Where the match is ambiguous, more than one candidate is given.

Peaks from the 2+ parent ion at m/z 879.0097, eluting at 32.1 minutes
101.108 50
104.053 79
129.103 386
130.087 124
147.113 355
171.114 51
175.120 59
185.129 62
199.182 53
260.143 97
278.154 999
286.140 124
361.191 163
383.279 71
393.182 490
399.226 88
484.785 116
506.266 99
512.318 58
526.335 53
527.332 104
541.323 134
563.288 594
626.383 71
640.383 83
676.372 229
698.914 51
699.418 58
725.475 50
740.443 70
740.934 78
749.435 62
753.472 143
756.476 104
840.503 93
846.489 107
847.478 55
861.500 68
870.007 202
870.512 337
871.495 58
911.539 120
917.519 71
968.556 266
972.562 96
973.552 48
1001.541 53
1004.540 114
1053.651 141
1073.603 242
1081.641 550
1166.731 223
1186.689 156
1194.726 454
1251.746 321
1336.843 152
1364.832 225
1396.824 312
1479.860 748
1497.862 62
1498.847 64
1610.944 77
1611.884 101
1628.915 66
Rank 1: LLREQLSAGLIGIDMK
Reliability: 99%
Elemental formula: C77H137N21O23S
Monoisotopic mass: 1755.9917 Da
Bond coverage: 13 of 15
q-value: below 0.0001
Neutral mass: 1756.005 Da
Fragment annotation:
| m/z | ion |
|---|---|
| 147.11 | y1 +K |
| 278.15 | y2 +M |
| 393.18 | y3 +D |
| 506.27 | y4 +I |
| 563.29 | y5 +G |
| 676.37 | y6 +I |
| 846.49 | y8 +GL |
| 917.52 | y9 +A |
| 1004.54 | y10 +S |
| 383.28 | b3 +LLR |
| 512.32 | b4 +E |
| 640.38 | b5 +Q |
| 753.47 | b6 +L |
| 840.50 | b7 +S |
| 911.54 | b8 +A |
| 968.56 | b9 +G |
| 484.79 | b9++ |
| 1081.64 | b10 +L |
| 541.32 | b10++ |
| 1194.73 | b11 +I |
| 1251.75 | b12 +G |
| 626.38 | b12++ |
| 1364.83 | b13 +I |
| 1479.86 | b14 +D |
| 129.10 | y1-H2O |
| 130.09 | y1-NH3 |
| 260.14 | y2-H2O |
| 199.18 | a2 |
| 725.48 | a6 |
| 1053.65 | a10 |
| 1166.73 | a11 |
| 1336.84 | a13 |
| 870.01 | prec-H2O++ |
| 171.11 | int(GL) |
| 286.14 | int(GID) |
| 399.23 | int(IGID) |
| 101.11 | Imm-K |
| 104.05 | Imm-M |
| 870.51 | prec-H2O++ isotope |

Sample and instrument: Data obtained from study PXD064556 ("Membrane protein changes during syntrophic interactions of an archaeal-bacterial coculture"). Organisms in this study: Nitratidesulfovibrio vulgaris str. Hildenborough and Methanococcus maripaludis S2. Sample conditions: material: whole cells; medium: CCMA medium, anaerobic, 37 °C; time: stationary phase. The digesting enzyme was trypsin. Mass spectrometer: Orbitrap Exploris 480. Fragmentation method: HCD.